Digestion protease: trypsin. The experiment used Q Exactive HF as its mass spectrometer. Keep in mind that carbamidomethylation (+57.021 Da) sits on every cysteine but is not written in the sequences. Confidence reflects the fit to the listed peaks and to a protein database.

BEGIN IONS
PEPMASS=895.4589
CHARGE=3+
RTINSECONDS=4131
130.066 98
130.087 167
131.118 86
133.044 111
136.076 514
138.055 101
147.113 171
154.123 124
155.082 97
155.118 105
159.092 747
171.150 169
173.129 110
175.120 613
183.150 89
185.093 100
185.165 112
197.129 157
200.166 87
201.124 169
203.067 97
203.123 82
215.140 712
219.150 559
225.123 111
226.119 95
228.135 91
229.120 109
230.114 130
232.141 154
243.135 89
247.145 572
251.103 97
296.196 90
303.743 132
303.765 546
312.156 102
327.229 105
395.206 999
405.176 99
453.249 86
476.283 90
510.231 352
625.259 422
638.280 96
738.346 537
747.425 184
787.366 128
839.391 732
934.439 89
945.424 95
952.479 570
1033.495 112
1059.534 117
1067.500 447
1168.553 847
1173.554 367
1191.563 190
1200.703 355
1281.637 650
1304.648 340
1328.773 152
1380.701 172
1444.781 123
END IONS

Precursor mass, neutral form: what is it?
The m/z less the proton mass (1.00728), all multiplied by 3, is 2683.355 Da.

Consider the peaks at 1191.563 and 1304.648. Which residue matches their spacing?
A difference of 113.085 is observed; it matches leucine or isoleucine (L/I), residue mass 113.084.

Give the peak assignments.
175.12 [y1]; 232.14 [y2]; 395.21 [y3]; 510.23 [y4]; 625.26 [y5]; 738.35 [y6]; 839.39 [y7]; 952.48 [y8]; 1067.50 [y9]; 1168.55 [y10]; 1281.64 [y11]; 1380.70 [y12]; 247.15 [b2]; 1033.50 [b10]; 1191.56 [b12]; 1304.65 [b13]; 1173.55 [b12-H2O]; 219.15 [a2]; 173.13 [int SL-CO]; 197.13 [int IT-H2O]; 201.12 [int SL]; 203.07 [int SD]; 215.14 [int IT]; 229.12 [int DL]; 136.08 [Y immonium]

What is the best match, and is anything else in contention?
  VFLKGGSDNDASLVITDLTLDDYGR - 99%